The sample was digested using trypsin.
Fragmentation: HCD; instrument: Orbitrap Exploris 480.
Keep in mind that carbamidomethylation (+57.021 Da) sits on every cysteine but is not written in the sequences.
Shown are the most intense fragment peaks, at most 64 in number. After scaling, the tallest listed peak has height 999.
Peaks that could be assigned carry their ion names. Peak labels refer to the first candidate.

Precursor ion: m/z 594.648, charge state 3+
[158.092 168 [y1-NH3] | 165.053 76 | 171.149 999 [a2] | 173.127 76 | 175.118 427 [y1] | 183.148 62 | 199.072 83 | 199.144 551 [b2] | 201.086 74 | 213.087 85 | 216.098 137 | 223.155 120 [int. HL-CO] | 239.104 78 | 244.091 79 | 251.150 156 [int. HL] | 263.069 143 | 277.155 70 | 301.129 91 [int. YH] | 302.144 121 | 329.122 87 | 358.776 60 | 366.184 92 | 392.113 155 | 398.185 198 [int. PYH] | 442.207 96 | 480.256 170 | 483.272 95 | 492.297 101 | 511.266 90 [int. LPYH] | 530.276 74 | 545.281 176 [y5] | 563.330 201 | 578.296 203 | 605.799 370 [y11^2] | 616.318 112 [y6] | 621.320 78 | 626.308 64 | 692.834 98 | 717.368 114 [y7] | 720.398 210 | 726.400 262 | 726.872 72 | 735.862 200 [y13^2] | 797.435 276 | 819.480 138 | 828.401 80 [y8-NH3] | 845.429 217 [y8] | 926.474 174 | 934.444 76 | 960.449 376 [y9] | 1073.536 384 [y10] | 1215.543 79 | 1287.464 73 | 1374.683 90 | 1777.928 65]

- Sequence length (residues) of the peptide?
  The peptide has 16 residues.

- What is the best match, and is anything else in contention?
  #1 VVLPYHLDQTAGNAQR - high
Likely interfering peptide: M[Oxidation]DEAYAAVFR (2+, m/z 594.77): 263.069 b2, 392.113 b3, 492.297 y4, 563.330 y5, 726.400 y6, 797.435 y7, 926.474 y8